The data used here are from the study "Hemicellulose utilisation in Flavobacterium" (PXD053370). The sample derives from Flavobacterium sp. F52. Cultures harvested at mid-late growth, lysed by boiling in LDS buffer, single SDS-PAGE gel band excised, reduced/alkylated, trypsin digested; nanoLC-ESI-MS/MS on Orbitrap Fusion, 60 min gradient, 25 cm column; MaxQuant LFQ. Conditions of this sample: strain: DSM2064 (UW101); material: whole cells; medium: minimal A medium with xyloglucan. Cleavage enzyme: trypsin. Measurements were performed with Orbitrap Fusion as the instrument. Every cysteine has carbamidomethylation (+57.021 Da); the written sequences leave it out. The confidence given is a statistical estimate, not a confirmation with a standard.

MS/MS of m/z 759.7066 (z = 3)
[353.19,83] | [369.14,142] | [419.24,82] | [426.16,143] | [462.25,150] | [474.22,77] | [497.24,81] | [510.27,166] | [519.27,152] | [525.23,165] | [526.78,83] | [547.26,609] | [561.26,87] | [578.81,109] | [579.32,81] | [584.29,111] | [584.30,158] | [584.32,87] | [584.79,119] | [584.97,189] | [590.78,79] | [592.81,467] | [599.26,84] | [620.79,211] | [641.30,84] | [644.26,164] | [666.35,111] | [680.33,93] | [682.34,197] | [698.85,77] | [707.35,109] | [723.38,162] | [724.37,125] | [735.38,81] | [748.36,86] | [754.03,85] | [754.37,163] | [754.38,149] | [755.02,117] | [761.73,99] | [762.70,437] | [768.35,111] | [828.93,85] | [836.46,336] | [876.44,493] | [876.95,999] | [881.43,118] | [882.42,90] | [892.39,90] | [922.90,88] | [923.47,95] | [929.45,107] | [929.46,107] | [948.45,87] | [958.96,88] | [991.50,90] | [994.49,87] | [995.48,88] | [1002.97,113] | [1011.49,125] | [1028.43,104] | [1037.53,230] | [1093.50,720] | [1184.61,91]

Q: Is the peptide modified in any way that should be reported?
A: No, nothing to report.

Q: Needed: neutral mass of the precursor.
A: From (m/z − 1.00728) × 3 we get 2276.098 Da.

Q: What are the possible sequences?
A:
  HILNTSGISNFPDAQYNMVR, probability 99%

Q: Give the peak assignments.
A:
y4 519.27
y5 682.34
y7 881.43
y9 1093.50
y9²⁺ 547.26
y10²⁺ 620.79
b5 579.32
b6 666.35
b7 723.38
b8 836.46
b9²⁺ 462.25
b10 1037.53
b11 1184.61
b11²⁺ 592.81
b13²⁺ 698.85
y17-H2O²⁺ 948.45
b7-H2O²⁺ 353.19
b10-H2O²⁺ 510.27
b11-NH3²⁺ 584.29
prec-NH3³⁺ 754.03
b11-NH3²⁺ isotope 584.79
prec-NH3³⁺ isotope 754.37

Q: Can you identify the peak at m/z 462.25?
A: Peak m/z 462.25 -> b9²⁺: the first 9 residues (HILNTSGIS), charge 2+.

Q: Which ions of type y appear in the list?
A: y4, y5, y7, y9 and y10.

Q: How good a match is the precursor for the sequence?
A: Calculation gives m/z 759.7075, hence an error of -1.2 ppm.